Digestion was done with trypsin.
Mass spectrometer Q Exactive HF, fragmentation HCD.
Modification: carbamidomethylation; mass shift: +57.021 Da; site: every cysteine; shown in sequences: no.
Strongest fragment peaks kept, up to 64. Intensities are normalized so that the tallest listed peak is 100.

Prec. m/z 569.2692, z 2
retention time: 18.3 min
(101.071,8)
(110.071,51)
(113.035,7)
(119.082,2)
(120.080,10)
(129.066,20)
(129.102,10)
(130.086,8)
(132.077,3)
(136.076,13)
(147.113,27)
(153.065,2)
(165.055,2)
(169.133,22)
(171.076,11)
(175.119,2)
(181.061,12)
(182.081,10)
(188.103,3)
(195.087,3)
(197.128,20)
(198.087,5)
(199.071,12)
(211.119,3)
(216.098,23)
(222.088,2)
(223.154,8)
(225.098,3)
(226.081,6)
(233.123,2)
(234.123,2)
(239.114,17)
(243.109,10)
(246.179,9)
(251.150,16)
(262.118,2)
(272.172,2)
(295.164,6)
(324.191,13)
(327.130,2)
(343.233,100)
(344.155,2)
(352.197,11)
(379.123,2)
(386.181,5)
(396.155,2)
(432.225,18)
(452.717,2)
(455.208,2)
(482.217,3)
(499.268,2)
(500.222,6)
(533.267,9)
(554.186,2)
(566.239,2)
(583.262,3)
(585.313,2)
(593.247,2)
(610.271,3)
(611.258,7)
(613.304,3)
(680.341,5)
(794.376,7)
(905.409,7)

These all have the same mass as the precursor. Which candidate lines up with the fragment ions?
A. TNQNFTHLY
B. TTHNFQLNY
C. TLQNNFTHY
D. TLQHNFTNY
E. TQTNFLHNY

TNQNFTHLY, candidate A. Compare the matched b and y ions: 8 for A, 1 for B, 1 for C, 1 for D and 1 for E.

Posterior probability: 99%
Fragment assignments:
y1 182.08
y2 295.16
y3 432.23
y4 533.27
y5 680.34
y6 794.38
b2 216.10
b3 344.16
y7-NH3 905.41
y7-H2O++ 452.72
b2-H2O 198.09
b2-NH3 199.07
b3-NH3 327.13
a2 188.10
int(THL) 352.20
int(FTH) 386.18
int(FTHL) 499.27
int(NFTH) 500.22
imm. Q 101.07
imm. H 110.07
imm. F 120.08
imm. Y 136.08